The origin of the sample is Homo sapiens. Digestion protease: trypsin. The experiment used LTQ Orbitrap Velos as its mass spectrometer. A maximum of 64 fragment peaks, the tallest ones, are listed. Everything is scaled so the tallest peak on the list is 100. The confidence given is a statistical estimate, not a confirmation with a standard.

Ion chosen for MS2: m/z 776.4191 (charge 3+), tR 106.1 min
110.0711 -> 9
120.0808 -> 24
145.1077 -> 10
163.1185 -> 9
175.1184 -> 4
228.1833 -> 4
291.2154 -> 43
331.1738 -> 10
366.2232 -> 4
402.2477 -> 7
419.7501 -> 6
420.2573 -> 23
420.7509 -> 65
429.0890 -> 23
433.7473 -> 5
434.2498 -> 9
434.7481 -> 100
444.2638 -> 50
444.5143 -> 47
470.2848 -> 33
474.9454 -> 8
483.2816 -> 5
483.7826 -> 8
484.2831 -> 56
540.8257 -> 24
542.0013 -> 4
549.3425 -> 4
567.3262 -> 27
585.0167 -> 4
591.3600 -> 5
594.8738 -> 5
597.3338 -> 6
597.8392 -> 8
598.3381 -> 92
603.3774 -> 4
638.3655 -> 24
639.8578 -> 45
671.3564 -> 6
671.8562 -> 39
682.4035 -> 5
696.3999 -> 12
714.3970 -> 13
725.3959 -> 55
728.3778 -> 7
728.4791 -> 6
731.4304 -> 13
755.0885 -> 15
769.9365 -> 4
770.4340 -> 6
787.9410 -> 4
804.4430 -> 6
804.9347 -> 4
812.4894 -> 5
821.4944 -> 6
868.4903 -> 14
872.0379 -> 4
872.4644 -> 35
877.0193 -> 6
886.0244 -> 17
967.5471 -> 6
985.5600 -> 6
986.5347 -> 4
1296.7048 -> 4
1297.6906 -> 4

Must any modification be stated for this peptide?
Yes. To be listed: an iTRAQ 4-plex tag on the N-terminus, an iTRAQ 4-plex tag on K3, oxidation on M9 and an iTRAQ 4-plex tag on K16.

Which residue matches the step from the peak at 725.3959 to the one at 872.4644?
The match is phenylalanine (F): gap 147.0685, residue mass 147.0684.

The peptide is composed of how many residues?
The peptide is 16 residues long.

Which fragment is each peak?
110.0711 H immonium
120.0808 F immonium
145.1077 intact tag
291.2154 y1
331.1738 b2
402.2477 y2-H2O
420.2573 y2
434.7481 b5²⁺
484.2831 b6²⁺
540.8257 b7²⁺
567.3262 y3
598.3381 b8²⁺
603.3774 b3
638.3655 y4
671.8562 b9²⁺
714.3970 b4-NH3
725.3959 y5
731.4304 b4
755.0885 parent-CH4SO³⁺
868.4903 b5
872.4644 y6
1296.7048 y10-CH4SO
1297.6906 y10-CH4SO 13C

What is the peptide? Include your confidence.
(itraq4)-ADK(itraq4)QHVLDM(ox)LFSAFEK(itraq4)
Certainty: confident, 99%

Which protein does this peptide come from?
General transcription factor IIF subunit 2 (GTF2F2, P13984), residues 178 to 193.

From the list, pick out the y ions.
y1, y2, y3, y4, y5 and y6.

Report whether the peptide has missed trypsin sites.
Yes, 1: after K3.

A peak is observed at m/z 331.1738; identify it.
Ion: b2. m/z: 331.1738. Corresponds to the first 2 residues (AD), charge 1+.